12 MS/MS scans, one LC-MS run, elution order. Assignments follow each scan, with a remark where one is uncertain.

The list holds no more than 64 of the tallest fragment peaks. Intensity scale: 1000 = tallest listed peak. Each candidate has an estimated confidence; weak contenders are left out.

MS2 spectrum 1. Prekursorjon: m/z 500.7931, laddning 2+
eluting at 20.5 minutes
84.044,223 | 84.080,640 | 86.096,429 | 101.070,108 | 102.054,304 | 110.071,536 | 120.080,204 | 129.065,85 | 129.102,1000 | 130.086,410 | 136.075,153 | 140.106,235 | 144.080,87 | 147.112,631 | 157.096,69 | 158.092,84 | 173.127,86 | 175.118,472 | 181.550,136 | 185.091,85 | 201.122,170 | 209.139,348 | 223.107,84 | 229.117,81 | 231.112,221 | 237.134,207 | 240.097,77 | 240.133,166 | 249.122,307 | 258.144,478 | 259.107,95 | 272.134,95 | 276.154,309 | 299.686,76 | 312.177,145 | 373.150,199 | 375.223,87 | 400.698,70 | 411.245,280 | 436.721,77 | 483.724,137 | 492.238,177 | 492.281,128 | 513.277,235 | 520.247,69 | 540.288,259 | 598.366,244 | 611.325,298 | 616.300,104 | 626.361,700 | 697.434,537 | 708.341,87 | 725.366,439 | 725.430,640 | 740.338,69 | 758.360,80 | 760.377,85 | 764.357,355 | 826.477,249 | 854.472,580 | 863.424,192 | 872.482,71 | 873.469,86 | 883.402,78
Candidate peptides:
1. RDK[Propionyl]GLVEK, fairly high
Assigned peaks:
129.102  y1-H2O
626.361  b5
84.080  Imm-K-NH3
725.430  b6
147.112  y1
854.472  b7
697.434  a6
258.144  y2-H2O
86.096  Imm-L/I
130.086  y1-NH3
276.154  y2
102.054  Imm-E
826.477  a7
598.366  a5
513.277  b4
84.044  Imm-E-H2O
492.281  parent-NH3++
272.134  b2
375.223  y3

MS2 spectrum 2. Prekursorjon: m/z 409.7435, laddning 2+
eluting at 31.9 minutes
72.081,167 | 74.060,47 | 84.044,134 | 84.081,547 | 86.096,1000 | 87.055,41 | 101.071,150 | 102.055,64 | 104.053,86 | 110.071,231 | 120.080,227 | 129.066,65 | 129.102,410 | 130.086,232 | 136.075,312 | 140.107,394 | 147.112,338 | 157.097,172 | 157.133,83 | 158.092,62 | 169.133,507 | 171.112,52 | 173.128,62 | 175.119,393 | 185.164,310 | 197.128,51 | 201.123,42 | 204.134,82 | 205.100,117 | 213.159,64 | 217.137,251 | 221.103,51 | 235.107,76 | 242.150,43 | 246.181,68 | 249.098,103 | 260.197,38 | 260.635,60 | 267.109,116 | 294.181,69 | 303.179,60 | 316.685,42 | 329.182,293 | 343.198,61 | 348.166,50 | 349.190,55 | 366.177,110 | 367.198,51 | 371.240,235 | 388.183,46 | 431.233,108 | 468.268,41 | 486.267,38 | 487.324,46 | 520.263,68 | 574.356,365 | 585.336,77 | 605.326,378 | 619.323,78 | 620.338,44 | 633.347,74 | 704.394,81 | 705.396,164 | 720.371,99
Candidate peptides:
1. LMSGK[Propionyl]VK, fairly high
Assigned peaks:
86.096  Imm-L/I
84.081  Imm-K-NH3
129.102  y1-H2O
574.356  y5
147.112  y1
329.182  internal-SGK[Propionyl]
217.137  a2
130.086  y1-NH3
72.081  Imm-V
705.396  y6
104.053  Imm-M
246.181  y2
487.324  y4

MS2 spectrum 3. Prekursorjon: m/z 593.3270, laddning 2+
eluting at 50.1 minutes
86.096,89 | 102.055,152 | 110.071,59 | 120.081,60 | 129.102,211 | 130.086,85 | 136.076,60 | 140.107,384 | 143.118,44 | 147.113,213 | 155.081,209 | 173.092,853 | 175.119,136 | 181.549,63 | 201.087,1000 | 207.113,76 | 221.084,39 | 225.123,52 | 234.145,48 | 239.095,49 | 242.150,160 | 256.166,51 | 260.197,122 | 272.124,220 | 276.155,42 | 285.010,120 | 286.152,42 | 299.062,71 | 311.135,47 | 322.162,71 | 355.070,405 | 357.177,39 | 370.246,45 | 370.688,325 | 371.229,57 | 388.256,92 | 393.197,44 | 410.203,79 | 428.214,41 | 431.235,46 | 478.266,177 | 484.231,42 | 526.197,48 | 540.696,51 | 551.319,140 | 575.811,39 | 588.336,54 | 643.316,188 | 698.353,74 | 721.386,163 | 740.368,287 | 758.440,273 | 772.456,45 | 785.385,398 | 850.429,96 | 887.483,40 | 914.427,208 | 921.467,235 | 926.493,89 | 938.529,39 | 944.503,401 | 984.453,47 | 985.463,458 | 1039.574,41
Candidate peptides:
1. GK[Propionyl]GDK[Propionyl]AQIEK, low
Assigned peaks:
944.503  y8
147.113  y1
129.102  y1-H2O
242.150  b2
102.055  Imm-E
926.493  y8-H2O
86.096  Imm-L/I
130.086  y1-NH3
371.229  y3-H2O
588.336  y5
225.123  b2-NH3
772.456  y6
276.155  y2
887.483  y7

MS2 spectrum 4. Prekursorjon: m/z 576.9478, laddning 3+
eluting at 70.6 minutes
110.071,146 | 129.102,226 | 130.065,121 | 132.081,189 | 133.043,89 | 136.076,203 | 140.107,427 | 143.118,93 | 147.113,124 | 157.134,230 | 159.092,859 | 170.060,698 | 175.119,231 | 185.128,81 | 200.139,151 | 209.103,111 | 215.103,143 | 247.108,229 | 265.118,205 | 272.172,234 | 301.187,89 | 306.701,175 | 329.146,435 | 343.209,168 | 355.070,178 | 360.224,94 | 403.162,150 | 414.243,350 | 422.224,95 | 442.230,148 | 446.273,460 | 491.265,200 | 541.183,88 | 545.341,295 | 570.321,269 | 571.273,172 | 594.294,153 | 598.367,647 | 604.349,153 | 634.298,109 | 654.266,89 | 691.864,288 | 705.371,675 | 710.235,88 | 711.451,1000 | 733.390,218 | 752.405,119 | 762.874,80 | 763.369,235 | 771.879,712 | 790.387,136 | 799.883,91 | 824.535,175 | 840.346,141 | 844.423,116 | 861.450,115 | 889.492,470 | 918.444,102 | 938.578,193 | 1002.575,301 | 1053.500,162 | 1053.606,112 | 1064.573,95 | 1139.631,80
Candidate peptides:
1. WC[Carbamidomethyl]NEHLK[Propionyl]C[Carbamidomethyl]VSK[Propionyl]R, fairly high
Assigned peaks:
159.092  Imm-W
771.879  y11++
705.371  y5
889.492  y6
446.273  y3
1002.575  y7
545.341  y4
691.864  y10++
570.321  y8++
763.369  y11-NH3++
175.119  y1
571.273  parent-NH3+++
110.071  Imm-H
840.346  b6
133.043  Imm-C(cam)
541.183  internal-C[Carbamidomethyl]NEH
710.235  b5-NH3
762.874  y11-H2O++
1139.631  y8

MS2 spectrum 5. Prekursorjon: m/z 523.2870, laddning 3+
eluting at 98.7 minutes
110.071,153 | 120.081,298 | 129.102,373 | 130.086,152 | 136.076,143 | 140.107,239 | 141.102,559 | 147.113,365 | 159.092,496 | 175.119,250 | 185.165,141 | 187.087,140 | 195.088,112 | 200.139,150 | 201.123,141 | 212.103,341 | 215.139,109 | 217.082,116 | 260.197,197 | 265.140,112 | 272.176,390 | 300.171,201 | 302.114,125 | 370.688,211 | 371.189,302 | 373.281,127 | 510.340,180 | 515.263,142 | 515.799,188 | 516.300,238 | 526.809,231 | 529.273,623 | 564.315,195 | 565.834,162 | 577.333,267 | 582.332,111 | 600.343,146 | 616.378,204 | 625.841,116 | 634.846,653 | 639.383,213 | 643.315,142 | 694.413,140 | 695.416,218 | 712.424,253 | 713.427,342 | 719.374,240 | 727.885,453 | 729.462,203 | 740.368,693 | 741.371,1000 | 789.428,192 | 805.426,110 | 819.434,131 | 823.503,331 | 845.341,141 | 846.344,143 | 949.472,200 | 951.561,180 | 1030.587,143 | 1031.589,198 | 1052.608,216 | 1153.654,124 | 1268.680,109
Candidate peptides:
1. IWDTTQK[Propionyl]EHLLK, fairly high
Assigned peaks:
634.846  y10++
159.092  Imm-W
727.885  y11++
272.176  a2
129.102  y1-H2O
147.113  y1
823.503  y6
577.333  y9++
719.374  y11-NH3++
526.809  y8++
1052.608  y8
639.383  y5
300.171  b2
260.197  y2
564.315  internal-K[Propionyl]EHL
951.561  y7
510.340  y4
110.071  Imm-H
130.086  y1-NH3
373.281  y3
1153.654  y9
625.841  y10-H2O++
1268.680  y10

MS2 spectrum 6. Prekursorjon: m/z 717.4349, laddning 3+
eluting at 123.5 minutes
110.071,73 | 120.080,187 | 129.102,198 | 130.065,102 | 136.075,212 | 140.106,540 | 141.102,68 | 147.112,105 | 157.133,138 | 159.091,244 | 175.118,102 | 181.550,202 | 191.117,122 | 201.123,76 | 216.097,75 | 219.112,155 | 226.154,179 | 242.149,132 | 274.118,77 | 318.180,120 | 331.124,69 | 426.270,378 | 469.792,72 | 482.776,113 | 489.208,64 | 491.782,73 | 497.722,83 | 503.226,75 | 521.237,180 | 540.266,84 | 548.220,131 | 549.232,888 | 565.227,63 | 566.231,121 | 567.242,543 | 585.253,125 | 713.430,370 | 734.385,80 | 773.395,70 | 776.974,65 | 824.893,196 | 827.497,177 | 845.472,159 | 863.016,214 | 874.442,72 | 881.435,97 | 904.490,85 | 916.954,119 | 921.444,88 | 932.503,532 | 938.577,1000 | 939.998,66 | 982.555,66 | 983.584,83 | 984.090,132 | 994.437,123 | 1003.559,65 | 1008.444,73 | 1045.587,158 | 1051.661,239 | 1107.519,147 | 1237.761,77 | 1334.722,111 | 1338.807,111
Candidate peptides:
1. K[Propionyl]GK[Propionyl]ATTITSVLPKPALVASR, fairly high
Assigned peaks:
938.577  y9
426.270  b3
713.430  y7
1051.661  y10
863.016  y17++
827.497  y16++
157.133  a1
242.149  b2
984.090  y19++ isotope
1338.807  y13
175.118  y1
983.584  y19++
1237.761  y12
491.782  b9-H2O++
469.792  y9++
982.555  b9-H2O
776.974  y15++

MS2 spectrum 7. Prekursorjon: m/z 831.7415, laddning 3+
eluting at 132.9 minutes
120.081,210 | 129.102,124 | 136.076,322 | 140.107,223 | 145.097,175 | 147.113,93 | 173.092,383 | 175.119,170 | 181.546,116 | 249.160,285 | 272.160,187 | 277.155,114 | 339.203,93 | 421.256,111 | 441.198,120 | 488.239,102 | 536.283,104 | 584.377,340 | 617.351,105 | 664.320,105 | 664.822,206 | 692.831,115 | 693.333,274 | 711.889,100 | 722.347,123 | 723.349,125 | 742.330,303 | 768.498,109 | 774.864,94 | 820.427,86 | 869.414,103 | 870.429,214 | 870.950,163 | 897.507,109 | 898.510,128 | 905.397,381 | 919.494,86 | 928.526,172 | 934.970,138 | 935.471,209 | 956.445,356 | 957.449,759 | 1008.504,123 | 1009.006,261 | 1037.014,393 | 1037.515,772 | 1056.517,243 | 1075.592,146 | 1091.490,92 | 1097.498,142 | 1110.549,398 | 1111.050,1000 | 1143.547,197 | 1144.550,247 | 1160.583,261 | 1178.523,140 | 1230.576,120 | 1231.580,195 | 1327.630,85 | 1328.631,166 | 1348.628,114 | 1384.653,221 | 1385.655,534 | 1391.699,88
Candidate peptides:
1. QRNPMDYPVEDAFC[Carbamidomethyl]K[Propionyl]PQLVK isolated at M+2, low
Assigned peaks:
905.397  b7
584.377  y5
136.076  Imm-Y
742.330  b6
120.081  Imm-F
928.526  y7
1075.592  y8
129.102  y1-H2O
768.498  y6
147.113  y1

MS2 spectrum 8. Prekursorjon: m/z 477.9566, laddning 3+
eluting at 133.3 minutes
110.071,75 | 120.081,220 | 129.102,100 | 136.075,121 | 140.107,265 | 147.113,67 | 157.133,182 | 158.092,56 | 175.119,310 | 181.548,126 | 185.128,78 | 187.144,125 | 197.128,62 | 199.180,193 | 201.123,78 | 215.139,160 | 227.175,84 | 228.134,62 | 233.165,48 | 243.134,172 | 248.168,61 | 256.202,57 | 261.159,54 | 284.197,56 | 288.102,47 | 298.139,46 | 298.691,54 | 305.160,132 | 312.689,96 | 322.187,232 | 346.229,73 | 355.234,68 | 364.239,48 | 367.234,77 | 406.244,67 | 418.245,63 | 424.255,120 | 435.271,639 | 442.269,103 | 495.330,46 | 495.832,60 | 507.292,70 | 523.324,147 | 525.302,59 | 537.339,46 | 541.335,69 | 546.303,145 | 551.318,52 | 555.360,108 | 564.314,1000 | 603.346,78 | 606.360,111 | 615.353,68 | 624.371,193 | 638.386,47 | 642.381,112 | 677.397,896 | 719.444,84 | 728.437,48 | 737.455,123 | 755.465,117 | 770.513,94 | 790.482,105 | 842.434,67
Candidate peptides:
1. EKK[Propionyl]VTILELFR, medium
2. EK[Propionyl]KVTILELFR, very low
The doubt is over which residue is modified.
Assigned peaks (top candidate):
564.314  y4
677.397  y5
435.271  y3
175.119  y1
322.187  y2
120.081  Imm-F
199.180  internal-IL-CO
624.371  b5-H2O
243.134  internal-LE
215.139  internal-TI
523.324  b4-H2O
546.303  y4-H2O
305.160  y2-NH3
187.144  internal-TI-CO
737.455  b6-H2O
424.255  b3-H2O
755.465  b6
642.381  b5
790.482  y6
442.269  b3
312.689  b5-H2O++
227.175  internal-IL
201.123  internal-VT
541.335  b4
418.245  y3-NH3
197.128  internal-TI-H2O
256.202  internal-K[Propionyl]V-CO
284.197  internal-K[Propionyl]V
158.092  y1-NH3
261.159  internal-LF
233.165  internal-LF-CO

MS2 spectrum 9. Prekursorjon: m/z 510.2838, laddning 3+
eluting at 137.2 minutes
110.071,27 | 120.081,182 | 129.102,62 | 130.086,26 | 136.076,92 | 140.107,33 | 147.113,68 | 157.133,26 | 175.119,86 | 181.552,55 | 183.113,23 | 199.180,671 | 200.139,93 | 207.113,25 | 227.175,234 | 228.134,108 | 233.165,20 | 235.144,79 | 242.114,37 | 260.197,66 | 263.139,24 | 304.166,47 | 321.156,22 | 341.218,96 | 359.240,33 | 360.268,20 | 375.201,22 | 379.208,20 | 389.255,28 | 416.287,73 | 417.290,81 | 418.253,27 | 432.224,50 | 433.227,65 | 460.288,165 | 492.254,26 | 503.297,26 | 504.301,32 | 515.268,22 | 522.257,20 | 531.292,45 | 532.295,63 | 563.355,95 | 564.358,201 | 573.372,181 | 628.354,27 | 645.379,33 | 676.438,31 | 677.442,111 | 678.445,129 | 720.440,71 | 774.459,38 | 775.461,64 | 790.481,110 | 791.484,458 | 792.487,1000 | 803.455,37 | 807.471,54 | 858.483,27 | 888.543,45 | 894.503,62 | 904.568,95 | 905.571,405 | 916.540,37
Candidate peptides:
1. VYSTALSSFLTK[Propionyl]R, medium
Assigned peaks:
120.081  Imm-F
573.372  y4
460.288  y3
136.076  Imm-Y
175.119  y1
235.144  a2
720.440  y5
894.503  y7
807.471  y6
359.240  y2
504.301  y8++
263.139  b2
522.257  b5

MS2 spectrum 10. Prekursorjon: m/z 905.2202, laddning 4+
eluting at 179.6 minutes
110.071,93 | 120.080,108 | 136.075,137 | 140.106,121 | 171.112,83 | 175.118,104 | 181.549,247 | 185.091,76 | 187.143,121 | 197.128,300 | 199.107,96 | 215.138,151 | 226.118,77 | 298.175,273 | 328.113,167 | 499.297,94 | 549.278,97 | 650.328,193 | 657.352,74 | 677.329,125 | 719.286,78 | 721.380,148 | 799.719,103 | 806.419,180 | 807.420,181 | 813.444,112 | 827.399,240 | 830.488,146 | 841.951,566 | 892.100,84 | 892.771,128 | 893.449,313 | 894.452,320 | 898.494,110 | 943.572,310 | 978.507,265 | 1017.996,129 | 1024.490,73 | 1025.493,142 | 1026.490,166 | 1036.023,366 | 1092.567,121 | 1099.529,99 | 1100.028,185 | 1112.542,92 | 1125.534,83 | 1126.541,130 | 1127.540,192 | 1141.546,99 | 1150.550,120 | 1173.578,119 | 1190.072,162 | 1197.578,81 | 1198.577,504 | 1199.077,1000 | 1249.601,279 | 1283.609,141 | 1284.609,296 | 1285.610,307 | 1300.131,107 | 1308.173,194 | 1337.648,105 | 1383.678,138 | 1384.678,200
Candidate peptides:
1. QLHPQLLLPDDYLDC[Carbamidomethyl]LGK[Propionyl]QAEALRPFGEAPR isolated at M+1, low
Assigned peaks:
841.951  y15++
1036.023  y18++
943.572  b8
978.507  y17++
328.113  internal-PDD
721.380  y13++
830.488  b7
136.075  Imm-Y
1092.567  y19++
813.444  y14++
898.494  y16++
120.080  Imm-F
1337.648  y23++
175.118  y1
110.071  Imm-H
892.100  y23+++
719.286  internal-PDDYLD
657.352  y12++

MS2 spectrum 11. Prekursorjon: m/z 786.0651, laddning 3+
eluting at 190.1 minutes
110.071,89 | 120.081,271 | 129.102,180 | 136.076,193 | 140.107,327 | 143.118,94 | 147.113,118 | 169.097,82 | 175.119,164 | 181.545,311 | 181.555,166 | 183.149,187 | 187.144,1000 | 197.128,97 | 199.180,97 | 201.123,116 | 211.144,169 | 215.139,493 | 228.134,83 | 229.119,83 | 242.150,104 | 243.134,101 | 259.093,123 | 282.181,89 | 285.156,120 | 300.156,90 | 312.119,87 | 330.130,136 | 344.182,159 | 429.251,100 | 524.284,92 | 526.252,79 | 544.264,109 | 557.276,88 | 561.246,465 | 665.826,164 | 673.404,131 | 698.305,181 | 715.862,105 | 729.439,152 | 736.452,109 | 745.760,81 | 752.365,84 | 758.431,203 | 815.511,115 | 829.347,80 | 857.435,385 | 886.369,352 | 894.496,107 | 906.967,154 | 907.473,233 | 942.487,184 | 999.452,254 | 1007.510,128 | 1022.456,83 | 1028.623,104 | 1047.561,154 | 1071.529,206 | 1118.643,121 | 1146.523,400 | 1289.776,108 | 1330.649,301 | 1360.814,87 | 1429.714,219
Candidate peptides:
1. TLEEAVGNIVK[Propionyl]FLGMHPC[Carbamidomethyl]ER, fairly high
Assigned peaks:
187.144  a2
215.139  b2
561.246  y4
1146.523  y9
857.435  y14++
886.369  y7
1330.649  y10
120.081  Imm-F
999.452  y8
907.473  y15++ isotope
1429.714  y11
1071.529  y18++
942.487  y16++
698.305  y5
665.826  y10++
175.119  y1
344.182  b3
906.967  y15++
330.130  internal-EEA
259.093  internal-EE
285.156  internal-GNI
544.264  b5
243.134  internal-LE
197.128  b2-H2O
300.156  internal-EAV
110.071  Imm-H
312.119  internal-EEA-H2O
228.134  internal-NI
829.347  y6
526.252  b5-H2O

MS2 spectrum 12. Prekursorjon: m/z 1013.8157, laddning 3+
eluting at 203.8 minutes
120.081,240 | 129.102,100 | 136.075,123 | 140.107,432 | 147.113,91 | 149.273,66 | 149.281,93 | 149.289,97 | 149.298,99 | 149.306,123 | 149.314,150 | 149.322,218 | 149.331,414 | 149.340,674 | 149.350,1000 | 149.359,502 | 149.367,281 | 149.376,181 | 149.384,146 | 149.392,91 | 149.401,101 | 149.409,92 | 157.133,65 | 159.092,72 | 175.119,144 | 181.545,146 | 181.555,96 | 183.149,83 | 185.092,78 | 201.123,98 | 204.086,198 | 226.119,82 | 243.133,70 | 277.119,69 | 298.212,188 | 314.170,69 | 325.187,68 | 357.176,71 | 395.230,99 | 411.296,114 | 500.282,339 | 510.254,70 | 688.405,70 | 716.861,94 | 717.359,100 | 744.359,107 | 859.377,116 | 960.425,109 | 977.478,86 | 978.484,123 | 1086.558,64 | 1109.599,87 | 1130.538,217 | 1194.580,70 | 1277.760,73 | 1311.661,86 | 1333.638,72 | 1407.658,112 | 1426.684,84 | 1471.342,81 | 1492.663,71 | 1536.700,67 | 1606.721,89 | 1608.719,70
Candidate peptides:
1. LK[Propionyl]IYNC[Carbamidomethyl]ELENVAEFEGLTDFSDTFK isolated at M+1, fairly high
Assigned peaks:
120.081  Imm-F
1130.538  y10
298.212  b2
136.075  Imm-Y
978.484  b7 isotope
859.377  y7
411.296  b3
960.425  y8
744.359  y6
717.359  b11++ isotope
129.102  y1-H2O
395.230  y3
716.861  b11++
147.113  y1
1606.721  y14
977.478  b7
1333.638  b10
510.254  y4
688.405  b5

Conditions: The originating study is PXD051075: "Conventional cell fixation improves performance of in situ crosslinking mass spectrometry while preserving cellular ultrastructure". Organisms in this study: Escherichia coli and Homo sapiens. Sample details: strain: A549; material: cells; treatment: 4% formaldehyde fixation; dose: 1 mM labeling reagent; time: 30 min labeling; medium: Ham's F-12K with 10% FBS. The proteins were cleaved with trypsin. Measured on Orbitrap Eclipse (HCD).